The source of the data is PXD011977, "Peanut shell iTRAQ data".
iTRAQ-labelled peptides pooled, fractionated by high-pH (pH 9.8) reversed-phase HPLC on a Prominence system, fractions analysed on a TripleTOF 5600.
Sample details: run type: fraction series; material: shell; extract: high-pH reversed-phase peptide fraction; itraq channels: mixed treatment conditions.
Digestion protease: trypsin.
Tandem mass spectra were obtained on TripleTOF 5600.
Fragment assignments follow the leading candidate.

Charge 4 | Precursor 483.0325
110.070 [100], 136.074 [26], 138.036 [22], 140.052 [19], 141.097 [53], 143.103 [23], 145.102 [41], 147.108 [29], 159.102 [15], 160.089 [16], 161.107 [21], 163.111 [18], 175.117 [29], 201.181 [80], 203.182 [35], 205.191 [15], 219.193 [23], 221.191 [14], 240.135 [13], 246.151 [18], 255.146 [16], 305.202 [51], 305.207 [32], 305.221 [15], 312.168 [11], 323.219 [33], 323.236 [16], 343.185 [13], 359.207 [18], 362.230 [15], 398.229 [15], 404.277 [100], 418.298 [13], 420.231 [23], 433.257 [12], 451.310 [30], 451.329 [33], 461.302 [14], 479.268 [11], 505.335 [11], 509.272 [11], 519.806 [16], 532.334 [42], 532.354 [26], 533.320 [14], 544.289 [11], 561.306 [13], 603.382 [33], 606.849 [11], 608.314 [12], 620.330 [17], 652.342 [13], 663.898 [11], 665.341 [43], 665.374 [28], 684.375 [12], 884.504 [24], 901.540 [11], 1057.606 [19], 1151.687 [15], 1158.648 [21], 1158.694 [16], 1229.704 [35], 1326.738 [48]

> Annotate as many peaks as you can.
y_1 175.117; y_3 359.207; y_10 1057.606; y_11 1158.648; y_12 1229.704; y_13 1326.738; y_15+++ 509.272; b_1 404.277; b_2 532.334; b_3 603.382; y_6-NH3 684.375; y_8-NH3 884.504; intact tag 305.207

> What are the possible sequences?
(itraq8)-VQAPATGVTVSVRPSR
Assignment confidence: very strong
Next best: none in contention

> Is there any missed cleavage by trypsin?
No, none.

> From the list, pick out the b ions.
b1, b2 and b3.

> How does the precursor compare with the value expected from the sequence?
With a calculated m/z of 483.0350, the error comes to -5.2 ppm.